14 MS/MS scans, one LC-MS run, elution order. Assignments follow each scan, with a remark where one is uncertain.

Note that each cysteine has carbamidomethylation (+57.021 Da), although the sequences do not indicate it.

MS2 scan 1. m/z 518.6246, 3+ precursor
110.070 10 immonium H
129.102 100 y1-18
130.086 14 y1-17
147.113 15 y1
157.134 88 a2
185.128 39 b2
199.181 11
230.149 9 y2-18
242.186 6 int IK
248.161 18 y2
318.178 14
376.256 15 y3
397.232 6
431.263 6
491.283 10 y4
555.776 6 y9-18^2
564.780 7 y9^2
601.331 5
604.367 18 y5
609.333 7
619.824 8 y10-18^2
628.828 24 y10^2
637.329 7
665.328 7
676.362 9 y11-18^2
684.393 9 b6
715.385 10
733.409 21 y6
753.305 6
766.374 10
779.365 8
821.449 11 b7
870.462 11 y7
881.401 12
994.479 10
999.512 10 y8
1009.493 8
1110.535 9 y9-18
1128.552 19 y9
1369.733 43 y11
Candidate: ALIKEEHELDKTK
Conf.: 99%
Calculated mass: 1552.8461 Da
Bond coverage: 11 of 12
Protein: Uncharacterized protein (SMACR_00634, A0A8S8ZTG5)

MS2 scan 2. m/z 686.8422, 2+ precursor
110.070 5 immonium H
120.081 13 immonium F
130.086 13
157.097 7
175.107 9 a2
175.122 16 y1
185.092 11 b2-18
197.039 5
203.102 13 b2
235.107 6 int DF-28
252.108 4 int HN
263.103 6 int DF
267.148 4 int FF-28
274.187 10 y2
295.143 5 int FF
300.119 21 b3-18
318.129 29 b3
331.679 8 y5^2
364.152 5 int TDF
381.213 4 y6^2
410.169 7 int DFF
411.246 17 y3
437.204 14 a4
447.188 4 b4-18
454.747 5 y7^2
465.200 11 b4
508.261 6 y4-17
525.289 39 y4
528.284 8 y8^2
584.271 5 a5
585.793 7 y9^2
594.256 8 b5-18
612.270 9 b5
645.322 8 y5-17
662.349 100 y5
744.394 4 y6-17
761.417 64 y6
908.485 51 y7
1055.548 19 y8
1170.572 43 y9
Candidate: TTDFFVHNHVR
Conf.: 99%
Calculated mass: 1371.6684 Da
Bond coverage: 9 of 10
Protein: Serine/threonine-protein phosphatase (SMACR_02648, A0A8S9A841)

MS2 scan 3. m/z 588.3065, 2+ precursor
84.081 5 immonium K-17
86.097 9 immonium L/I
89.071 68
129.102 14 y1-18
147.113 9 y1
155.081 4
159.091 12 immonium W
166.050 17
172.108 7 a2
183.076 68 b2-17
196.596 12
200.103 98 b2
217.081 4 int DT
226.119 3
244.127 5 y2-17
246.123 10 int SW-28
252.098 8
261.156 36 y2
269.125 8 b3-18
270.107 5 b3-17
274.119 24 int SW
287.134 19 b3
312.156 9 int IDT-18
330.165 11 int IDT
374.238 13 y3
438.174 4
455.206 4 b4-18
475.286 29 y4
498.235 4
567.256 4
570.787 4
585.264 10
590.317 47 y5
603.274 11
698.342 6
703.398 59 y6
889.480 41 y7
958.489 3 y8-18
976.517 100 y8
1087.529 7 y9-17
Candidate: AQSWIDTINK
Conf.: 99%
Calculated mass: 1174.5982 Da
Bond coverage: 8 of 9
Protein: 1,4-alpha-glucan-branching enzyme (SMACR_04163, A0A8S8ZS78)

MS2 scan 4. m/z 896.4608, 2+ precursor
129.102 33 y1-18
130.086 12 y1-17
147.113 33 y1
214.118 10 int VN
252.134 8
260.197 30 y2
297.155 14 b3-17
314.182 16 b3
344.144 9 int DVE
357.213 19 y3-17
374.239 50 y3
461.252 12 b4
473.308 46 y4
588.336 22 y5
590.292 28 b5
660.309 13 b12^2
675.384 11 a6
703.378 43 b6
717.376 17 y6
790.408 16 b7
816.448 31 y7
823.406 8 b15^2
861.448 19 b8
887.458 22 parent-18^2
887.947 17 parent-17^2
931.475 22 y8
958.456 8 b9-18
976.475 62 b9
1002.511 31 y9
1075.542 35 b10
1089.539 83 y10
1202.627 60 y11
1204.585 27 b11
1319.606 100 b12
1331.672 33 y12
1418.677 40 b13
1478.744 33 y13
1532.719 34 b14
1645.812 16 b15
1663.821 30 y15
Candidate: KGQFELSADVEDVNLK
Conf.: 99%
Calculated mass: 1790.9050 Da
Bond coverage: 14 of 15
Protein: Aspartate--tRNA ligase, cytoplasmic (SMACR_00193, A0A8S9A0Y6)

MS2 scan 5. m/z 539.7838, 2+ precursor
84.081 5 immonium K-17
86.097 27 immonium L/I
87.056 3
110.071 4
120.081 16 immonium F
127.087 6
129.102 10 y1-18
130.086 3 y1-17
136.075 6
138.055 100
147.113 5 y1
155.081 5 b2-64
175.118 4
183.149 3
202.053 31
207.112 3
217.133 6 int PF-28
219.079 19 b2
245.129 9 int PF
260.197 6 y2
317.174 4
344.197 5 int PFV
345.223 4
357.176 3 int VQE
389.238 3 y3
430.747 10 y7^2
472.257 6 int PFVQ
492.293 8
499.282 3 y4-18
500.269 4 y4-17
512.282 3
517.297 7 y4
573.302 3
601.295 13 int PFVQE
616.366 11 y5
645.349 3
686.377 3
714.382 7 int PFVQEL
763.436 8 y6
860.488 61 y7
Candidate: AM(ox)PFVQELK
Conf.: 99%
Calculated mass: 1077.5529 Da
Bond coverage: 7 of 8
Protein: leucine--tRNA ligase (SMACR_08166, A0A8S8ZKG9)

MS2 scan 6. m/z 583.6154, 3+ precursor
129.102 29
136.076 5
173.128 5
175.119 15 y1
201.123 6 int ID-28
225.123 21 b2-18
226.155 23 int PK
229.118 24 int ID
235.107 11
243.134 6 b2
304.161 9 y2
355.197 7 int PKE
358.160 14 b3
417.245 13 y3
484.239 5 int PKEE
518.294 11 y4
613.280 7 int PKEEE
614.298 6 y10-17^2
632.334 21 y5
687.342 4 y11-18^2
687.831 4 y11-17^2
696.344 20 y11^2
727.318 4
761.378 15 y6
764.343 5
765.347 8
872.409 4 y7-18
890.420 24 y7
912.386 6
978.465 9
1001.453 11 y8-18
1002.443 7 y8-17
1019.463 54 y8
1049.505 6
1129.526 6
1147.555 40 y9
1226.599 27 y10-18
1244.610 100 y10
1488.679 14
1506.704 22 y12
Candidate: (ac)-SIDFPKEEENTIER
Conf.: 99%
Calculated mass: 1747.8265 Da
Bond coverage: 12 of 13
Protein: Isoleucine--tRNA ligase, cytoplasmic (SMACR_07812, A0A8S8ZH26)

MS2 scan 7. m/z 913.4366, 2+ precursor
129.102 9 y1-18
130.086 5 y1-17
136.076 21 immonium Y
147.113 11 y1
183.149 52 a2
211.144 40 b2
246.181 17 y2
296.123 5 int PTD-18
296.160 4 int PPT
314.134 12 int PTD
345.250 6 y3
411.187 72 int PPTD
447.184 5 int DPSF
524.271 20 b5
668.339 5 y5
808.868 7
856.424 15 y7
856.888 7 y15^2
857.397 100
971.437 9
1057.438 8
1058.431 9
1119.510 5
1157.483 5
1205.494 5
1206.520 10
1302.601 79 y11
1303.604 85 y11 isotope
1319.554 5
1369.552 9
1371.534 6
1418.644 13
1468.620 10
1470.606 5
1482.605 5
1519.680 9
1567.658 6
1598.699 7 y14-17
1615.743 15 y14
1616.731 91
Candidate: LPPTDPSFDSTCYVVK
Conf.: 99%
Calculated mass: 1824.8604 Da
Bond coverage: 8 of 15
Protein: ribonuclease Z (SMACR_05302, A0A8S9A0I5)

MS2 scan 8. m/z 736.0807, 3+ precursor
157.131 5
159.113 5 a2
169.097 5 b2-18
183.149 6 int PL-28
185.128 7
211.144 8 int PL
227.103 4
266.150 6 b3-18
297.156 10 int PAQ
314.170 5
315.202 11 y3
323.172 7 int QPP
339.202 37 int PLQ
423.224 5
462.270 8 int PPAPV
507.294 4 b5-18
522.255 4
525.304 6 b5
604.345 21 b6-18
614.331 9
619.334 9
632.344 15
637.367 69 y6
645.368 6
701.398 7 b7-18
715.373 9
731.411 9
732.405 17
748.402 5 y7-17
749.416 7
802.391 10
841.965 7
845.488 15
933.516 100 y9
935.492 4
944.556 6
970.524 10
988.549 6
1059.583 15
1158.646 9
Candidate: SVPLQPPAPVTSVPAQPPQPAK
Conf.: 60%
Competing matches: other (40%)

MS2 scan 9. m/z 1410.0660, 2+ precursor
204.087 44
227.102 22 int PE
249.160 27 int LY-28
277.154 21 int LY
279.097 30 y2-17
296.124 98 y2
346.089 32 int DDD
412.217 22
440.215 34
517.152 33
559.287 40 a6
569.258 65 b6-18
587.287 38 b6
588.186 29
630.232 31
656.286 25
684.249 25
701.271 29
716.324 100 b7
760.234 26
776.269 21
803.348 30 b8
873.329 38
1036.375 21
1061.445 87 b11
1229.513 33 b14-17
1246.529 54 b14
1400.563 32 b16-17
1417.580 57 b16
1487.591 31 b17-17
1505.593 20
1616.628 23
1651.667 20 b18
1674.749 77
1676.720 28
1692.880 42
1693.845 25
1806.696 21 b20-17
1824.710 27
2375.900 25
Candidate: FPEGGVESSGNGGAGNSFGDAGNDDDLYN
Conf.: 90%
Calculated mass: 2818.1227 Da
Bond coverage: 8 of 28
Protein: CDC48 protein (SMACR_00109, A0A8S8ZNS3)

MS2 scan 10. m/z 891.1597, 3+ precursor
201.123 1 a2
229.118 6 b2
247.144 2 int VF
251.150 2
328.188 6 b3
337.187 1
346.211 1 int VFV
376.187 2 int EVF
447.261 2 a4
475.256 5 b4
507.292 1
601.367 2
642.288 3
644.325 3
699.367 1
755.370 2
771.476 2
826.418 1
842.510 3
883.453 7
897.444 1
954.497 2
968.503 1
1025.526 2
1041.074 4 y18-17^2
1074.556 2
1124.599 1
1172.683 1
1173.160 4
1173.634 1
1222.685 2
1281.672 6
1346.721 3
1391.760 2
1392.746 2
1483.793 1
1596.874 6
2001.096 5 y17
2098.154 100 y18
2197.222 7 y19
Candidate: VEVFVPPYLLNGKPRPSFTLQNR
Conf.: 60%
Competing matches: other (40%)

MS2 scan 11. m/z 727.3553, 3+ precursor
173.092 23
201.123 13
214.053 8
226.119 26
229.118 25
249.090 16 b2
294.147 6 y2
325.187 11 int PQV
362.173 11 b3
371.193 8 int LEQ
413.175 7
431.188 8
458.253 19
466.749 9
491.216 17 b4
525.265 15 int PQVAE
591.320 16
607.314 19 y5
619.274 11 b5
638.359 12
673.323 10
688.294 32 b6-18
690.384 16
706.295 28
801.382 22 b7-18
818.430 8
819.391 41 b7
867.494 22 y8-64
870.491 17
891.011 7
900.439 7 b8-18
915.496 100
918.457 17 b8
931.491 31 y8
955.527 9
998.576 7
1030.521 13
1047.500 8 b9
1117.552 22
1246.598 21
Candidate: TM(ox)LEQSLVESDPQVAEIM(ox)K
Conf.: 99%
Calculated mass: 2179.0388 Da
Bond coverage: 10 of 18
Protein: Serine hydroxymethyltransferase (SMACR_03713, A0A8S9A4H1)

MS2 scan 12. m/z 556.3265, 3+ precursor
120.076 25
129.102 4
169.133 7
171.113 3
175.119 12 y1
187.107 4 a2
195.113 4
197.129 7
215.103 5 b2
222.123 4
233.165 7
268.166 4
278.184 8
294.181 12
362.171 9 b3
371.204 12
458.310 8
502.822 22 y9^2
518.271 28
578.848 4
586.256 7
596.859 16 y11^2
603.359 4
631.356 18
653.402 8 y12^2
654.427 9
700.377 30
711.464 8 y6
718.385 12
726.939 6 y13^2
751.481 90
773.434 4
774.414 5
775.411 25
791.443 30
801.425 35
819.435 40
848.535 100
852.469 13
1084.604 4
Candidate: VDFLSTPPVPGLLRR
Conf.: 90%
Calculated mass: 1665.9566 Da
Bond coverage: 6 of 14
Protein: L-arabinitol 4-dehydrogenase (SMACR_01326, A0A8S8ZWD2)

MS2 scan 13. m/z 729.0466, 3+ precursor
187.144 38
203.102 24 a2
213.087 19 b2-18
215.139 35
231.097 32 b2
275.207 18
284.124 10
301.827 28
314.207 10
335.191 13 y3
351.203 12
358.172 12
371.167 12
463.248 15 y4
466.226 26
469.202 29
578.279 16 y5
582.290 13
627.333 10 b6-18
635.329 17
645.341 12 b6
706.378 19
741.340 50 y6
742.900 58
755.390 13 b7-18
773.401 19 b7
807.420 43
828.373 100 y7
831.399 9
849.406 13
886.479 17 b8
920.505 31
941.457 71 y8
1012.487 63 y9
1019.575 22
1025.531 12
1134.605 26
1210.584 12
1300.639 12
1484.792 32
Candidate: TETSLLQISSLALSYDQSTK
Conf.: 99%
Calculated mass: 2184.1162 Da
Bond coverage: 11 of 19
Protein: Prion-inhibition and propagation HeLo domain-containing protein (SMACR_03871, A0A8S8ZK48)
Probable co-eluting peptide: TLVWDAYPDAGQLPGPVDVLTAGTSDKK (4+), giving b2 215.139, y2 275.207, b3 314.207, y8 807.420, b7 849.406, y9 920.505, y10 1019.575, y15 1484.792

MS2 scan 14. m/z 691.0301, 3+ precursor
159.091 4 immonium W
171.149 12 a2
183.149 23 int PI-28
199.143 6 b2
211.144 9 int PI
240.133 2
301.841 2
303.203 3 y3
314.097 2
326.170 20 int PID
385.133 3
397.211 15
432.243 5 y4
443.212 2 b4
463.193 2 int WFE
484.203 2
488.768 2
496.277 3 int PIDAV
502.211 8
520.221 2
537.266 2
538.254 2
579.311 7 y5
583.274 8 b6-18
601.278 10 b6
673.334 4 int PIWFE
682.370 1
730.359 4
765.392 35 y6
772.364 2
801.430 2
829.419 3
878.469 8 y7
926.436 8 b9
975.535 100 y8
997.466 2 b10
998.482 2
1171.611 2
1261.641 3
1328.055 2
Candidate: VVDESAPIDAVPIWFEGVK
Conf.: 99%
Calculated mass: 2070.0674 Da
Bond coverage: 11 of 18
Protein: Acetoacetyl-CoA synthetase (SMACR_04065, A0A8S8ZZH3)

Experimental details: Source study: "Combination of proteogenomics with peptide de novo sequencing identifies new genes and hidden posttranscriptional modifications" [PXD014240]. Derived from Sordaria macrospora. Digest: trypsin.